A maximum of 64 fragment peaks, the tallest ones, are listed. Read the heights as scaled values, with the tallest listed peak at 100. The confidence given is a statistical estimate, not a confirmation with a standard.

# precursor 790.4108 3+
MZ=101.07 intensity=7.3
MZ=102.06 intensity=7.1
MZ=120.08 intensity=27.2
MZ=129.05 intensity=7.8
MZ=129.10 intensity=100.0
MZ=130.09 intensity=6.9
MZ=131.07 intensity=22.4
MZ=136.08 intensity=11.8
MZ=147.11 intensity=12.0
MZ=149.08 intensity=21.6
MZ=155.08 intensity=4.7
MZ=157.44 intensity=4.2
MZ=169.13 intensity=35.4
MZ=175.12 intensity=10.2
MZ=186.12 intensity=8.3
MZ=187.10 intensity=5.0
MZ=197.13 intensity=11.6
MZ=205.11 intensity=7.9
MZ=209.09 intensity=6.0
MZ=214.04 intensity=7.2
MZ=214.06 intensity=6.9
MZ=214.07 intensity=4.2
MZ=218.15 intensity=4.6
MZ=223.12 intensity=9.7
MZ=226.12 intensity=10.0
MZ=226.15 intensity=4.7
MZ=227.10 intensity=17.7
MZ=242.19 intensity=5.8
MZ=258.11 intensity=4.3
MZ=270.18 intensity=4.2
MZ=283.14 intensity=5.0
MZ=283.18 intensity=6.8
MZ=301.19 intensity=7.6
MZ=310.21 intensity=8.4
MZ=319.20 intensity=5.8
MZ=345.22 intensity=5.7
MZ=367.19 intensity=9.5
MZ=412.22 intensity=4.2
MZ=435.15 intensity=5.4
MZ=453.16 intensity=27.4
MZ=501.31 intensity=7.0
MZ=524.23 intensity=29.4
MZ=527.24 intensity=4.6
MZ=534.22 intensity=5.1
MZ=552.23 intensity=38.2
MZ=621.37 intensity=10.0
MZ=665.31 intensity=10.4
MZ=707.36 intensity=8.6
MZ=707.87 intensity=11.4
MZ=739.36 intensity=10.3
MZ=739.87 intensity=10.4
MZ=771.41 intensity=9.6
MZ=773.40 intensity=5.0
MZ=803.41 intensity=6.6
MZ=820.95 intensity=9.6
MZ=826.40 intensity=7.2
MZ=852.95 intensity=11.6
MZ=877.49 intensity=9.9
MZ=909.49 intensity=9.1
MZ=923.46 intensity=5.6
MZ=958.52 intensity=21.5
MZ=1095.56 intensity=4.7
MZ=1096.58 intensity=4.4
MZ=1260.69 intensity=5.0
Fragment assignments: 175.12 y1; 826.40 y7; 923.46 y8; 739.36 y13(2+); 803.41 y14(2+); 852.95 y15(2+); 909.49 y16(2+); 453.16 b4; 552.23 b5; 665.31 b6; 707.36 y13-CH4SO(2+); 771.41 y14-CH4SO(2+); 820.95 y15-CH4SO(2+); 877.49 y16-CH4SO(2+); 435.15 b4-H2O; 534.22 b5-H2O; 524.23 a5; 101.07 imm(Q); 102.06 imm(E); 707.87 y13-CH4SO(2+)+i; 739.87 y13(2+)+i
Candidates:
- [Gln->pyro-Glu]-QDEPVIVKPM[Oxidation]PGRPNTQNPPR [0.90]
Chemical formula: C102H165N31O32S
Calculated mass: 2368.1958 Da
Precursor mass error: +6.2 ppm
Cleavages seen: 8 of 20
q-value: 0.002
Precursor neutral mass: 2368.211 Da

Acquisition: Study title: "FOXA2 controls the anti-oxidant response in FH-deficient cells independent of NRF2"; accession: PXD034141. The sample derives from Mus musculus. Enzyme: trypsin. The mass spectrometer used was Q Exactive HF, with HCD as the fragmentation method.